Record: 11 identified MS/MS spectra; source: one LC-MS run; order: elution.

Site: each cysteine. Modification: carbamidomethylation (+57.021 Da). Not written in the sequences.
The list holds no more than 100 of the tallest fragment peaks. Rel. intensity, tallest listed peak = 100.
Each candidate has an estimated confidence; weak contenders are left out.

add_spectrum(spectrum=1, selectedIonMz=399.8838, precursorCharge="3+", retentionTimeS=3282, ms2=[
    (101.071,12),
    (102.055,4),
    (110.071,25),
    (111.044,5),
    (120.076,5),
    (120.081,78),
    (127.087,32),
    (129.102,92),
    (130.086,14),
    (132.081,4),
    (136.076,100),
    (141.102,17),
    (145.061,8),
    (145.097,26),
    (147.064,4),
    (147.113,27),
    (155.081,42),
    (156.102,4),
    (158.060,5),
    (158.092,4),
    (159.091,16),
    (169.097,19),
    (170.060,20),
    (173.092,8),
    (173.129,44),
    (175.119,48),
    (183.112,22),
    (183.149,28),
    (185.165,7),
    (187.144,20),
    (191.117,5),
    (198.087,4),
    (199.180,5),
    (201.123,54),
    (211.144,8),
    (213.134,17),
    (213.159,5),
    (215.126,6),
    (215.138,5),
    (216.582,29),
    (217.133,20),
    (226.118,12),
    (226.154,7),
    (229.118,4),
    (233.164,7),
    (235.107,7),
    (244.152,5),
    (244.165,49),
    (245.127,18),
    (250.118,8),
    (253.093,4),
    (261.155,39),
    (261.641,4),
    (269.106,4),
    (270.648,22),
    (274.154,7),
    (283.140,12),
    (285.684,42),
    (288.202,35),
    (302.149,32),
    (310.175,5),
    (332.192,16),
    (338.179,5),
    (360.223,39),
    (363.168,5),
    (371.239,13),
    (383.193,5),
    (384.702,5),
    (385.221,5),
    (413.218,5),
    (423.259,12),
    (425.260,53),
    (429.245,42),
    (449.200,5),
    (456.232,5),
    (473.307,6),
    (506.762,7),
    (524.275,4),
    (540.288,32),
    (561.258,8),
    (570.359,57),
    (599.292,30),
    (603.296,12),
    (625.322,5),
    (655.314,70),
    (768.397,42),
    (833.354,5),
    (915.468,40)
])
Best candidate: KGPFIDDHLR
ID confidence: 0.99
Mods: none | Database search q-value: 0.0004 | Measured neutral mass: 1196.630 Da
Labelled peaks: H immonium at 110.071, F immonium at 120.081, y1-17 at 158.092, b2-17 at 169.097, y1 at 175.119, y3^2 at 213.134, y4-18^2 at 261.641, y4^2 at 270.648, y2 at 288.202, GPF internal at 302.149, y8^3 at 338.179, y6^2 at 384.702, b4-17 at 413.218, y3 at 425.260, y8^2 at 506.762, y4 at 540.288, y5 at 655.314, y6 at 768.397, y7 at 915.468

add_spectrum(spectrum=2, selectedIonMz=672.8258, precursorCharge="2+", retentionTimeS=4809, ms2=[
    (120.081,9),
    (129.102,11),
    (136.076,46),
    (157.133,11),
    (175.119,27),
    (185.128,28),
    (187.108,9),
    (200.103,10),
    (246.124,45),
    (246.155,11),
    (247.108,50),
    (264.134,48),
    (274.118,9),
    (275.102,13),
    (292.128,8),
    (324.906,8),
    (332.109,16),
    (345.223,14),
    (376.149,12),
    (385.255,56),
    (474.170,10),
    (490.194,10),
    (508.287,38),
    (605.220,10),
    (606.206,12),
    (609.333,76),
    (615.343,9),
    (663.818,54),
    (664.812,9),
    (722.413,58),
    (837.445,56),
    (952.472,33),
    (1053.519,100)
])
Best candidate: QYTDDLTYVAR
ID confidence: 0.99
Mods: none | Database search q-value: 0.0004 | Measured neutral mass: 1343.637 Da
Labelled peaks: Y immonium at 136.076, y1 at 175.119, y2 at 246.155, a2 at 264.134, b2-18 at 274.118, b2-17 at 275.102, b2 at 292.128, TDD internal at 332.109, y3 at 345.223, b3-17 at 376.149, b4-18 at 490.194, y4 at 508.287, b5-18 at 605.220, b5-17 at 606.206, y5 at 609.333, precursor-18^2 at 663.818, y6 at 722.413, y7 at 837.445, y8 at 952.472, y9 at 1053.519

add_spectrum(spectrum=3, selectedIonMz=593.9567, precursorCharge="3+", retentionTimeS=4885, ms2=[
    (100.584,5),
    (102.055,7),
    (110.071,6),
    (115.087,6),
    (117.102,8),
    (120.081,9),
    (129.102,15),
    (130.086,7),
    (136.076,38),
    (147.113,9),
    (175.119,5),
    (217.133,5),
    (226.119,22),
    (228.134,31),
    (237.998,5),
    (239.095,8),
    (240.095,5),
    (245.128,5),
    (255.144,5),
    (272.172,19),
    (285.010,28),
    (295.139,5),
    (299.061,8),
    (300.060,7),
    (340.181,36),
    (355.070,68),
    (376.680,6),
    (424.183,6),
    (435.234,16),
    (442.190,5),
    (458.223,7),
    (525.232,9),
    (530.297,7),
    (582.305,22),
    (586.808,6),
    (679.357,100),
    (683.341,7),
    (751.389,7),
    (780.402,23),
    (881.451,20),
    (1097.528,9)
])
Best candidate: VQETPQSETTPFYPR
ID confidence: 0.99
Mods: none | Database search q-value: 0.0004 | Measured neutral mass: 1778.848 Da
Labelled peaks: E immonium at 102.055, F immonium at 120.081, Y immonium at 136.076, y1 at 175.119, PF-28 internal at 217.133, PQ internal at 226.119, b2 at 228.134, PF internal at 245.128, y2-17 at 255.144, y2 at 272.172, y5^2 at 340.181, y3 at 435.234, PQSE internal at 442.190, b4 at 458.223, y4 at 582.305, y5 at 679.357, b6 at 683.341, y6 at 780.402, y7 at 881.451, y9 at 1097.528

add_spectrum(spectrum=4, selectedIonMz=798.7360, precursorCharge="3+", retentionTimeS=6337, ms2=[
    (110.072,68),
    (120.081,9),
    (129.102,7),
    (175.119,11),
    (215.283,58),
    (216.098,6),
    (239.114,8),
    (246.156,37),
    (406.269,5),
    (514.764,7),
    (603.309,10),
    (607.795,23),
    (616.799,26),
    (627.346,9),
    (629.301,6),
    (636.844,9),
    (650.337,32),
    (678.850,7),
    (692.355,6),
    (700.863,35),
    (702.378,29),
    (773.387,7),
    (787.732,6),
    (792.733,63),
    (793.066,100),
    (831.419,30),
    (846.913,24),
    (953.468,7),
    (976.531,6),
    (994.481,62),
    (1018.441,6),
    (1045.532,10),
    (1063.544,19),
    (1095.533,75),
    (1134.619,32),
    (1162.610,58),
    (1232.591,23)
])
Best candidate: ILREDTFTSVHTYEVEVEAR
ID confidence: 0.99
Mods: none | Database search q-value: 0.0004 | Measured neutral mass: 2393.186 Da
Labelled peaks: H immonium at 110.072, F immonium at 120.081, y1 at 175.119, HT internal at 239.114, y2 at 246.156, y5 at 603.309, y10-18^2 at 607.795, y10^2 at 616.799, b5 at 627.346, b11^2 at 650.337, b12-17^2 at 692.355, b12^2 at 700.863, y6 at 702.378, b13-18^2 at 773.387, precursor-18^3 at 792.733, precursor-17^3 at 793.066, y7 at 831.419, b14^2 at 846.913, y8 at 994.481, b9-18 at 1045.532, b9 at 1063.544, y9 at 1095.533, a10 at 1134.619, b10 at 1162.610, y10 at 1232.591

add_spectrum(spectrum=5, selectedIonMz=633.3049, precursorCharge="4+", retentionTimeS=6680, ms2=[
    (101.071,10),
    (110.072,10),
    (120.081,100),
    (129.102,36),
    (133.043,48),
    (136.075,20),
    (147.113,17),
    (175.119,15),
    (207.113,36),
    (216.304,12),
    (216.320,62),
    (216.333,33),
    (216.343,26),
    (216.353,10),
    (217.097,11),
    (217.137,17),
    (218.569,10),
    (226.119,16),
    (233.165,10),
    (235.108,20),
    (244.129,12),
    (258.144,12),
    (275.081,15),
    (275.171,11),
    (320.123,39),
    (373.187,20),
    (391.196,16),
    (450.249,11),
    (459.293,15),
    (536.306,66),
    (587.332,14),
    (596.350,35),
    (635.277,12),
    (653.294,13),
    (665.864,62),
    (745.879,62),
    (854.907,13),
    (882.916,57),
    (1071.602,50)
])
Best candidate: FDGVSFLGGCCGTTPQHIHALQK
ID confidence: 0.90
Mods: only the fixed ones | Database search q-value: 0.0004 | Measured neutral mass: 2529.190 Da
Labelled peaks: Q immonium at 101.071, H immonium at 110.072, F immonium at 120.081, y1-18 at 129.102, C(cam) immonium at 133.043, y1 at 147.113, PQ internal at 226.119, a2 at 235.108, GVS internal at 244.129, y2-17 at 258.144, GGC internal at 275.081, y2 at 275.171, b3 at 320.123, GVSF internal at 391.196, HALQ internal at 450.249, y4 at 459.293, y9^2 at 536.306, y5 at 596.350, b6-18 at 635.277, b6 at 653.294, y12^2 at 665.864, y13^2 at 745.879, y16^2 at 882.916, y9 at 1071.602

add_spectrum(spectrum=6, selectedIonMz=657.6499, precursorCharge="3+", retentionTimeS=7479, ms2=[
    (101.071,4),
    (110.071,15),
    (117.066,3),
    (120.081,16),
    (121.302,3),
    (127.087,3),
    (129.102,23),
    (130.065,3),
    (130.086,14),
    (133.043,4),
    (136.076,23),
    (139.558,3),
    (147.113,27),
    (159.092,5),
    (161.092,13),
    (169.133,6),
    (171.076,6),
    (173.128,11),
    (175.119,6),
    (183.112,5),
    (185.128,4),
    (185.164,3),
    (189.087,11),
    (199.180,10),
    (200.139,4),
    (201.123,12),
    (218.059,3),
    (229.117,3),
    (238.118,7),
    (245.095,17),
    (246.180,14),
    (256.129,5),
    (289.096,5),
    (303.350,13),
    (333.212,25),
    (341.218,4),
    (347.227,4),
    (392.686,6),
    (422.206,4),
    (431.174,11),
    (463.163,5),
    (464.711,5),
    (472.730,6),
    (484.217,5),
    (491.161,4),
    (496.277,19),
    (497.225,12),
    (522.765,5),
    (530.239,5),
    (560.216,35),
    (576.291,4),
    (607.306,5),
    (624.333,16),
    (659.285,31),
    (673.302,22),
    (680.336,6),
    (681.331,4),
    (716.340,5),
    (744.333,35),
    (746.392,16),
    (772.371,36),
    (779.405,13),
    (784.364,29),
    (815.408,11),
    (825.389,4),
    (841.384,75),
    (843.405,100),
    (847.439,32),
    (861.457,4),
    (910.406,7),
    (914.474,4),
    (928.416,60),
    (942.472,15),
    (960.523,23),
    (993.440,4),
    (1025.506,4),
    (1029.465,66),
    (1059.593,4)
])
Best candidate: VPM(ox)WELAVTSGCQYSVK
ID confidence: 0.99
Mods: oxidation on M3 | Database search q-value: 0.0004 | Measured neutral mass: 1969.928 Da
Labelled peaks: Q immonium at 101.071, y1-18 at 129.102, y1-17 at 130.086, C(cam) immonium at 133.043, Y immonium at 136.076, y1 at 147.113, W immonium at 159.092, TS-28 internal at 161.092, a2 at 169.133, TS-18 internal at 171.076, VT-28 internal at 173.128, VT-18 internal at 183.112, LA internal at 185.128, TS internal at 189.087, VT internal at 201.123, GC internal at 218.059, PM(ox) internal at 245.095, y2 at 246.180, CQ internal at 289.096, y3 at 333.212, y6^2 at 392.686, PM(ox)W internal at 431.174, M(ox)WE internal at 463.163, y8^2 at 464.711, y4 at 496.277, b4 at 530.239, PM(ox)WE internal at 560.216, y5-17 at 607.306, y5 at 624.333, b5 at 659.285, PM(ox)WEL internal at 673.302, PM(ox)WELA internal at 744.333, b6 at 772.371, b7-64 at 779.405, y6 at 784.364, a7 at 815.408, b7-18 at 825.389, y7 at 841.384, b7 at 843.405, y8-18 at 910.406, a8 at 914.474, y8 at 928.416, b8 at 942.472, b9-18 at 1025.506, y9 at 1029.465

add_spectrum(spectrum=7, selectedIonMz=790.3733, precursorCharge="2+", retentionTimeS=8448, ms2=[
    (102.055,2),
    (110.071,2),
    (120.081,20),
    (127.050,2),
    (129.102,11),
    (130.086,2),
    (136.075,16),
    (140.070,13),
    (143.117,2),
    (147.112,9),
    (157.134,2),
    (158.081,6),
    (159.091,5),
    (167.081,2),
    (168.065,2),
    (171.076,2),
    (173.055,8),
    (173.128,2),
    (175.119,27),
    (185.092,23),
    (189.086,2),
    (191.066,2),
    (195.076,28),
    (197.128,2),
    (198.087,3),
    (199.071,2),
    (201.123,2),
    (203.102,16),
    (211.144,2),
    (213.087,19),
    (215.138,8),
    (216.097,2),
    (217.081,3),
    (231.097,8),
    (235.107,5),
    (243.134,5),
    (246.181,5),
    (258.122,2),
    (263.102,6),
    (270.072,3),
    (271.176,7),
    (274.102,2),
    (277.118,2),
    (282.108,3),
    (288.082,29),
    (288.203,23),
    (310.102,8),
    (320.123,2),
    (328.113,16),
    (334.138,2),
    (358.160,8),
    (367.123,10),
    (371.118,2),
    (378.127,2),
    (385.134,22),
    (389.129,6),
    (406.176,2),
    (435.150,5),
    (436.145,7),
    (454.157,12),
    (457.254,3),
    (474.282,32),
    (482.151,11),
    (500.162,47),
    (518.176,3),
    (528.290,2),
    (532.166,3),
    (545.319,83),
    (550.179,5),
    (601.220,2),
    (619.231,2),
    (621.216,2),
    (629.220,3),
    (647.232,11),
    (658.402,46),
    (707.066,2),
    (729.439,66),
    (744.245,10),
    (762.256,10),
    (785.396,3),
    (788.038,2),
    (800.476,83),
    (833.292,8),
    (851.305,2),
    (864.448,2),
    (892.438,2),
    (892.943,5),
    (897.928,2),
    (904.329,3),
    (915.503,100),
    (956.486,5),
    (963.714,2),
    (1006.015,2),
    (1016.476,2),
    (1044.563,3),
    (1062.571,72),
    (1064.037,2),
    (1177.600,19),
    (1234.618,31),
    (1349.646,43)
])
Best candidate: ETDGDFDAAIAWLR
ID confidence: 0.99
Mods: none | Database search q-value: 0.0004 | Measured neutral mass: 1578.732 Da
Labelled peaks: a1 at 102.055, F immonium at 120.081, W immonium at 159.091, DG internal at 173.055, y1 at 175.119, TD-28 internal at 189.086, TD-18 internal at 199.071, a2 at 203.102, b2-18 at 213.087, TD internal at 217.081, b2 at 231.097, DF-28 internal at 235.107, AW internal at 258.122, DF internal at 263.102, y2-17 at 271.176, TDG internal at 274.102, DGD internal at 288.082, y2 at 288.203, GDF internal at 320.123, b3-18 at 328.113, FDA internal at 334.138, DFD internal at 378.127, b4-18 at 385.134, TDGD internal at 389.129, DGDF internal at 435.150, y3-17 at 457.254, y3 at 474.282, b5-18 at 500.162, b5 at 518.176, y4-17 at 528.290, y4 at 545.319, b6-18 at 647.232, y5 at 658.402, y6 at 729.439, b7-18 at 762.256, y7 at 800.476, b8-18 at 833.292, b8 at 851.305, b9-18 at 904.329, y8 at 915.503, y9-18 at 1044.563, y9 at 1062.571, y10 at 1177.600, y11 at 1234.618, y12 at 1349.646

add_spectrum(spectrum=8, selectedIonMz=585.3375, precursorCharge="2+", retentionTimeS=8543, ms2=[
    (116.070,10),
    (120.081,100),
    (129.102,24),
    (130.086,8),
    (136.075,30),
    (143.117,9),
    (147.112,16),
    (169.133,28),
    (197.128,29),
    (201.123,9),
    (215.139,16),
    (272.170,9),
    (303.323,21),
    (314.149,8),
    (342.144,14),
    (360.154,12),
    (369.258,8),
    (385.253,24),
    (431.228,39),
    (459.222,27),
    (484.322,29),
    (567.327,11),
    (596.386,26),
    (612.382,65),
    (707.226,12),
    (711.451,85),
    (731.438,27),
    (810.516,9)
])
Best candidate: (pyro)-QTFVVQVLRP
ID confidence: 0.99
Mods: cyclisation to pyroglutamate on the N-terminus | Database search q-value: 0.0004 | Measured neutral mass: 1168.660 Da
Labelled peaks: y1 at 116.070, F immonium at 120.081, y2 at 272.170, b3-18 at 342.144, b3 at 360.154, VLR internal at 369.258, y3 at 385.253, a4 at 431.228, b4 at 459.222, y4 at 484.322, y5 at 612.382, y6 at 711.451, y7 at 810.516

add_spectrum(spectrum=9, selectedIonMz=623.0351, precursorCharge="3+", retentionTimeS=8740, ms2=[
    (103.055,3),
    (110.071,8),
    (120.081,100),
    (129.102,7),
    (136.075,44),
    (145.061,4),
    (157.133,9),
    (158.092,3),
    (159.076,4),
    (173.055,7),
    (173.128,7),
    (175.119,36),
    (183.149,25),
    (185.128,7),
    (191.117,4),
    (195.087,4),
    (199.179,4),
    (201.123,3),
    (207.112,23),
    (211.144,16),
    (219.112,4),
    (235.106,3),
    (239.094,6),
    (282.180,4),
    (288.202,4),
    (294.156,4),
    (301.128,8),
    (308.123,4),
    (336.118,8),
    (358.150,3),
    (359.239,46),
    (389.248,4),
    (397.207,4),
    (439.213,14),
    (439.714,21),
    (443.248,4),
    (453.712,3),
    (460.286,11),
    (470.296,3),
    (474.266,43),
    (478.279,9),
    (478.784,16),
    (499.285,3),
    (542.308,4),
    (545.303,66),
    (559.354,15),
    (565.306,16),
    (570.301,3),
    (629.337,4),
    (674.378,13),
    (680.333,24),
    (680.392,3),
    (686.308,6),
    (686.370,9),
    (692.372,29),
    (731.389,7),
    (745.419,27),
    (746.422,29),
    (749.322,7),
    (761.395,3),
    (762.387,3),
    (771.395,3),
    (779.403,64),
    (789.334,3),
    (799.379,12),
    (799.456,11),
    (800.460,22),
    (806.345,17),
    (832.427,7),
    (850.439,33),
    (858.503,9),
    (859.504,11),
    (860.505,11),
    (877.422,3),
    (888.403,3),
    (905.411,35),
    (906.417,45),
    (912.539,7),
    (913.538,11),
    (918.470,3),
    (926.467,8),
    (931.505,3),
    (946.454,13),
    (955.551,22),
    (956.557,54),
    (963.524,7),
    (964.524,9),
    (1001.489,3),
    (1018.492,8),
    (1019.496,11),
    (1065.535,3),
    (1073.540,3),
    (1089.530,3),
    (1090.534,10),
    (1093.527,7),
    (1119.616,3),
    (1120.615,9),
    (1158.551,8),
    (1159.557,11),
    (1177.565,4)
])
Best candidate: DKLISEIIPLADVAITR
ID confidence: 0.90
Mods: none | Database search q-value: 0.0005 | Measured neutral mass: 1866.083 Da
Labelled peaks: y1-17 at 158.092, y1 at 175.119, y3 at 389.248, y4 at 460.286, b4 at 470.296, y9^2 at 478.279, y5 at 559.354, y6 at 674.378, b6 at 686.370, y7 at 745.419, b7 at 799.456, y8 at 858.503, b8 at 912.539, y9 at 955.551

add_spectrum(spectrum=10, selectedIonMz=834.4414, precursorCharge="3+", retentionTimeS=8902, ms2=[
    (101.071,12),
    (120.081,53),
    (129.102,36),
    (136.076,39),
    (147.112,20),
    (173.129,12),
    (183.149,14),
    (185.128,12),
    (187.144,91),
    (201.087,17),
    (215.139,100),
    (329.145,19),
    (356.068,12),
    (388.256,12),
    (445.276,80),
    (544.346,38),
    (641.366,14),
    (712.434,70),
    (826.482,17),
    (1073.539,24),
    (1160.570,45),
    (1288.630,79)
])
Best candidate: TLMVTILAEQIGASSCNPAVGGLAK
ID confidence: 0.90
Mods: only the fixed ones | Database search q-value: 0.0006 | Measured neutral mass: 2500.302 Da
Labelled peaks: Q immonium at 101.071, y1-18 at 129.102, y1 at 147.112, LA internal at 185.128, a2 at 187.144, AE internal at 201.087, b2 at 215.139, AEQ internal at 329.145, y4 at 388.256, y5 at 445.276, y6 at 544.346, b6-18 at 641.366, y8 at 712.434, y9 at 826.482, y11 at 1073.539, y12 at 1160.570, y14 at 1288.630

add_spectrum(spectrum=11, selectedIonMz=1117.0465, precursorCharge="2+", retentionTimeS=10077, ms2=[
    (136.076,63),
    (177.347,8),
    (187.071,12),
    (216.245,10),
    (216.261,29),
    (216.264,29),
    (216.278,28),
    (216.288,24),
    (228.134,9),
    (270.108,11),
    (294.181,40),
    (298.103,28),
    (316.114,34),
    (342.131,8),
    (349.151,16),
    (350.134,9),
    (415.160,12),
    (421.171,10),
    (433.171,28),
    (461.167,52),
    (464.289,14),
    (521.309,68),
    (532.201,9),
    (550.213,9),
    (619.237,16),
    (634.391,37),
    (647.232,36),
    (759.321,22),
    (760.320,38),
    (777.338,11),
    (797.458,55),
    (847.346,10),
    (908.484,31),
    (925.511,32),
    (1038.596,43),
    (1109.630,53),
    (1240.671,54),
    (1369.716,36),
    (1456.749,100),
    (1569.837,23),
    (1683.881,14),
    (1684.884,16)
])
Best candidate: EGEYANLSEMALQYLGGIFK
ID confidence: 0.99
Mods: none | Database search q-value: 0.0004 | Measured neutral mass: 2232.078 Da
Labelled peaks: Y immonium at 136.076, b2 at 187.071, NL internal at 228.134, y2 at 294.181, b3-18 at 298.103, b3 at 316.114, YAN internal at 349.151, GEY internal at 350.134, GEYA internal at 421.171, b4-18 at 461.167, y4 at 464.289, y5 at 521.309, b5-18 at 532.201, b5 at 550.213, y6 at 634.391, b6-17 at 647.232, b7-18 at 759.321, b7-17 at 760.320, b7 at 777.338, y7 at 797.458, b8-17 at 847.346, y8-17 at 908.484, y8 at 925.511, y9 at 1038.596, y10 at 1109.630, y11 at 1240.671, y12 at 1369.716, y13 at 1456.749, y14 at 1569.837, y15 at 1683.881, y15 M+1 at 1684.884

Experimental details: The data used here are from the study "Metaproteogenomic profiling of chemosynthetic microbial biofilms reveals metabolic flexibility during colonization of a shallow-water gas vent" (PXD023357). Sample details: organism: microbial mat metagenome (Epsilon- and Gammaproteobacteria); material: filamentous microbial biofilm; setting: shallow-water marine gas vent, about 3 m depth; extract: total protein, Laemmli buffer and urea, in-gel trypsin digest; method: label-free nanoLC-MS/MS, C18, Q Exactive HF, data-dependent acquisition. The proteins underwent trypsin digestion.